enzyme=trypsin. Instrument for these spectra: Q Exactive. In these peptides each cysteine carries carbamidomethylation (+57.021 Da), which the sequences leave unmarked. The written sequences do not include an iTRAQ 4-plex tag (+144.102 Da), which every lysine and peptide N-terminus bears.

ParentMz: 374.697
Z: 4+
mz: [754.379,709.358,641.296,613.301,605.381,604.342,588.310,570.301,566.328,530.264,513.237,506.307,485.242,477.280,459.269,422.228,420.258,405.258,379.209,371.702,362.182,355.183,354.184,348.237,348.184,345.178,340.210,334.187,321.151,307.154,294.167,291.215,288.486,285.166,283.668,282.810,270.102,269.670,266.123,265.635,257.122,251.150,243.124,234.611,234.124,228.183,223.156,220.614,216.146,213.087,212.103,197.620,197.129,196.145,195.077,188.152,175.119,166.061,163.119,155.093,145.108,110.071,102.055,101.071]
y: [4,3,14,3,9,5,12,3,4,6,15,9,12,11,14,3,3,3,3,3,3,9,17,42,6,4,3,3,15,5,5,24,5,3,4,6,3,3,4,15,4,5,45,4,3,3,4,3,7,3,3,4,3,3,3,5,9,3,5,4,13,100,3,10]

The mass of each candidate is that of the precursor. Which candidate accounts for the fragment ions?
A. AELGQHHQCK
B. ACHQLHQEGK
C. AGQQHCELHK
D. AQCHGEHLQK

B, i.e. ACHQLHQEGK. Matches (b and y ions) = 2 for A, 10 for B, 2 for C and 4 for D.

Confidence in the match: very high
Ion assignments: immonium Q 101.071 | immonium E 102.055 | immonium H 110.071 | tag ion 145.108 | a1+ 188.152 | b1+ 216.146 | int LH-CO 223.156 | int LH 251.150 | b3++ 257.122 | int HQ 266.123 | y1+ 291.215 | y4-H2O++ 294.167 | b4++ 321.151 | a2+ 348.184 | y2+ 348.237 | y5++ 371.702 | int HQL 379.209 | y3-H2O+ 459.269 | y3+ 477.280 | a3+ 485.242 | b3+ 513.237 | y4-NH3+ 588.310 | a4+ 613.301 | b4+ 641.296 | b5+ 754.379